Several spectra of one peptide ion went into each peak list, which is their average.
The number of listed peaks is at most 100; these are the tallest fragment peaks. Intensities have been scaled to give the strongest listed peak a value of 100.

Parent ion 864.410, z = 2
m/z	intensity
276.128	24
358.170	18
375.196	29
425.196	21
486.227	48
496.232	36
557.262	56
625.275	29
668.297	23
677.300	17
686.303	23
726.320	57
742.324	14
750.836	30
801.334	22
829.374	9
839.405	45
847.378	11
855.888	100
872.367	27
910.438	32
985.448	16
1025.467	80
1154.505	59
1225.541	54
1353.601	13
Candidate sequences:
* QVFQAEDALTEAYDK (0.99)
Mods: none; Molecular formula: C76H114N18O28; Monoisotopic mass: 1726.8050 Da; Order not fixed by the main ion series: Q1-V2, Y13-K15
Identified fragments: [(276.128, "int. FQ"), (358.170, "b3-NH3"), (375.196, "b3"), (425.196, "y3"), (486.227, "b4-NH3"), (496.232, "y4"), (557.262, "b5-NH3"), (625.275, "y5"), (668.297, "y12-H2O²⁺"), (677.300, "y12²⁺"), (686.303, "b6-NH3"), (726.320, "y6"), (742.324, "y13-NH3²⁺"), (750.836, "y13²⁺"), (801.334, "b7-NH3"), (839.405, "y7"), (855.888, "precursor-NH3²⁺"), (872.367, "b8-NH3"), (910.438, "y8"), (985.448, "b9-NH3"), (1025.467, "y9"), (1154.505, "y10"), (1225.541, "y11"), (1353.601, "y12")]

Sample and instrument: Species: Zea mays. Fragmentation = CID.